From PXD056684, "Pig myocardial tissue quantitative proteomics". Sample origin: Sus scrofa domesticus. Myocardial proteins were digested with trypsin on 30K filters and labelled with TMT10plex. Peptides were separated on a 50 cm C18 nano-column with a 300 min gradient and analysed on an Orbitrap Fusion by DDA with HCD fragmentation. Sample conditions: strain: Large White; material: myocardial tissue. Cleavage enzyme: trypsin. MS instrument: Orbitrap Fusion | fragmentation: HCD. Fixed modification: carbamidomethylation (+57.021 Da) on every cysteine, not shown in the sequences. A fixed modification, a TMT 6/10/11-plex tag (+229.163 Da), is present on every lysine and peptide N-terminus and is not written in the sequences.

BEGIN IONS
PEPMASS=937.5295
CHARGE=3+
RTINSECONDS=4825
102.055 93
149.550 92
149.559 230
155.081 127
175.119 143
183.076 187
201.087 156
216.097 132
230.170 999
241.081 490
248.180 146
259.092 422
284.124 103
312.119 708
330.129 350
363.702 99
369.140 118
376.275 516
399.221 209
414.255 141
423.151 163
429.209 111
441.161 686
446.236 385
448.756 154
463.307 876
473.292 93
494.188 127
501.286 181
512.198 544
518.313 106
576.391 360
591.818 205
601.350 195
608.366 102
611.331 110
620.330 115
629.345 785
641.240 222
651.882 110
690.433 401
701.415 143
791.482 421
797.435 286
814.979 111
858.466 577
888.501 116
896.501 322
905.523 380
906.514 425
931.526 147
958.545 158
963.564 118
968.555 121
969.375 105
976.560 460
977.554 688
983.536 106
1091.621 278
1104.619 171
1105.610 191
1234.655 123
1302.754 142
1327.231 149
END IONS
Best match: PSSQPAVSQAGAVVSKPTTLPSSR
Estimated confidence: 99%
Mods: only the fixed ones
Calculated monoisotopic mass: 2809.5704 Da
Mass error: -1.3 ppm
Matched intensity: 36%
Backbone bonds with an ion: 13 of 23
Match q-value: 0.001
Termini: one end was not made by the enzyme
Residues whose order the peaks leave open: P1-S2, P5-A6, Q9-A10, G11-V13, P17-L20, P21-S23
Identified fragments: 175.119 y1+; 446.236 y4+; 858.466 y8+; 608.366 y9++; 1302.754 y10+; 651.882 y10++; 701.415 y11++; 814.979 y14++; 1091.621 y20++; 414.255 b2+; 501.286 b3+; 629.345 b4+; 797.435 b6+; 896.501 b7+; 983.536 b8+; 429.209 y4-NH3+; 905.523 y16-H2O++; 611.331 b4-H2O+; 968.555 b16-NH3++; 473.292 a3+; 601.350 a4+; 931.526 parent-H2O+++; 399.221 int(TLPS); 230.170 tag ion